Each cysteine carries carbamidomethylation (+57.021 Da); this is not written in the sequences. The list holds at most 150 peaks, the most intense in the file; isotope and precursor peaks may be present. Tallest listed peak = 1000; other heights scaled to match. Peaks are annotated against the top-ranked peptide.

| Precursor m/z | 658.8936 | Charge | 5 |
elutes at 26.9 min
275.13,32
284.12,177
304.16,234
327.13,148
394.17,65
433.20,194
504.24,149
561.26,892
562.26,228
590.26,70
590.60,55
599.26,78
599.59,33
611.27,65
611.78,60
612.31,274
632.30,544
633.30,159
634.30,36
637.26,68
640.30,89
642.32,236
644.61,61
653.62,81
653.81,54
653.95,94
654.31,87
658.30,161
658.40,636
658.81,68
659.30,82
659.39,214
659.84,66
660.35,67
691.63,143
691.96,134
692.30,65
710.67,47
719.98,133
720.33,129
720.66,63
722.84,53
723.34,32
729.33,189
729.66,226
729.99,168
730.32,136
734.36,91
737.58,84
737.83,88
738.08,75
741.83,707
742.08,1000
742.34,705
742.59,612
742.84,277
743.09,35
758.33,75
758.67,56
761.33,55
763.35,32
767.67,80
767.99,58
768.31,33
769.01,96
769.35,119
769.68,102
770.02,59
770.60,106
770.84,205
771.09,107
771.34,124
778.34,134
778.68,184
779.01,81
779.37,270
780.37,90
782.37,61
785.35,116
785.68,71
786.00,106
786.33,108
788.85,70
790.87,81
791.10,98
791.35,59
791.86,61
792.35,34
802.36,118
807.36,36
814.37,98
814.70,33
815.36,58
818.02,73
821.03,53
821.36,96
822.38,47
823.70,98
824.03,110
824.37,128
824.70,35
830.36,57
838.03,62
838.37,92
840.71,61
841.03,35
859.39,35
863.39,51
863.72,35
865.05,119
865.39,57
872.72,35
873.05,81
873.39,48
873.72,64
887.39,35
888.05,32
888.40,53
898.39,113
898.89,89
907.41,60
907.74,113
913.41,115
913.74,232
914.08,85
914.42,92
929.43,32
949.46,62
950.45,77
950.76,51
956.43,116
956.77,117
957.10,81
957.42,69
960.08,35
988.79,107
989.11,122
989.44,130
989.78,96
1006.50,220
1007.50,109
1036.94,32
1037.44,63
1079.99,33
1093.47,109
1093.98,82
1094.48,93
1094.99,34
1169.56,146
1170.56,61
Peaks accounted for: {"561.26": "y5", "632.30": "y6", "779.37": "y7", "304.16": "y2", "913.74": "y23 3+ isotope", "562.26": "y5 isotope", "1006.50": "y10", "433.20": "y3", "284.12": "internal ADP", "633.30": "y6 isotope", "504.24": "y4", "327.13": "b3", "1169.56": "y11", "989.44": "y25 3+ 2nd isotope", "989.11": "y25 3+ isotope", "956.77": "y24 3+ isotope", "956.43": "y24 3+", "913.41": "y23 3+", "1007.50": "y10 isotope", "988.79": "y25 3+", "989.78": "y25 3+ 3rd isotope", "838.37": "b21 3+ isotope", "780.37": "y7 isotope", "957.10": "y24 3+ 2nd isotope", "790.87": "y14 2+", "838.03": "b21 3+", "1170.56": "y11 isotope", "653.81": "y12 2+", "859.39": "y15 2+"}
Peptide: [+43.0058]-PADPEEQQSHHHHHHHHYGGLFAGAEER
Certainty: 0.99
Modified residues: carbamylation on the N-terminus
Formula: C141H192N50O44
Backbone bonds with an ion: 14 of 27
Protein match: Zinc finger protein 281 (ZNF281, Q9Y2X9)
Protein positions: 132-159
Organism: Homo sapiens

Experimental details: organism=Homo sapiens. Cleaved with trypsin. Ions fragmented via HCD.